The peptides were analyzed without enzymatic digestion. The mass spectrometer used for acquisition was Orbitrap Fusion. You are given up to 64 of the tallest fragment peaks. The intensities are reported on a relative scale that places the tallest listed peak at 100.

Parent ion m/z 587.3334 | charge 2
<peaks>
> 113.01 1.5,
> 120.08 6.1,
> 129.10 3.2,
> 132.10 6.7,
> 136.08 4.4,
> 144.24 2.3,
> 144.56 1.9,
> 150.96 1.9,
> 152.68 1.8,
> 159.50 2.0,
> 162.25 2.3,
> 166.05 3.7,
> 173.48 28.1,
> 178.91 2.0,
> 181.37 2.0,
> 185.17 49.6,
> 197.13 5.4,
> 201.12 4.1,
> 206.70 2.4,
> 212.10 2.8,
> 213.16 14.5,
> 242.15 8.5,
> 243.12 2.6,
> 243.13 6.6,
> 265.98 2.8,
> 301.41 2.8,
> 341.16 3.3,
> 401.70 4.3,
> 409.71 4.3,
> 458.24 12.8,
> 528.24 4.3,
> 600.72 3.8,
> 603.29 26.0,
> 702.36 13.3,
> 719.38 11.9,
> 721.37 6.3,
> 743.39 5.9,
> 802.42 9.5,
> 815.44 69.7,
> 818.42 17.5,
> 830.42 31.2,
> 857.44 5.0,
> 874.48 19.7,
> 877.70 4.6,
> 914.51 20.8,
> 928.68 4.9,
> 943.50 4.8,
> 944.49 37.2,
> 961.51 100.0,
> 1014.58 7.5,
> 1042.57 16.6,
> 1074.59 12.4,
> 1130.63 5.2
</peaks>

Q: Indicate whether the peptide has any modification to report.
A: Nope.

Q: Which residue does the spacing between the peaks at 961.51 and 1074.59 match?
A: The residue matching the gap of 113.08 is leucine or isoleucine (L/I), residue mass 113.08.

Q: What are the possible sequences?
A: VISPRFDVQL, probability 99%

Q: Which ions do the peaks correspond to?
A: [(120.08, "F immonium"), (132.10, "y1"), (185.17, "a2"), (201.12, "internal IS"), (213.16, "b2"), (242.15, "y2-H2O"), (243.13, "y2-NH3"), (743.39, "internal PRFDVQ"), (815.44, "b7"), (857.44, "y7-NH3"), (874.48, "y7"), (914.51, "b8"), (943.50, "y8-H2O"), (944.49, "y8-NH3"), (961.51, "y8"), (1014.58, "a9"), (1042.57, "b9"), (1074.59, "y9")]

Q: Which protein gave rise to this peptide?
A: Small ribosomal subunit protein uS8 (RPS15A, P62244), residues 74 to 83.

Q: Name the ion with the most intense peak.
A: The ion observed at m/z 961.51 is y8. It represents the last 8 residues (SPRFDVQL), charge 1+.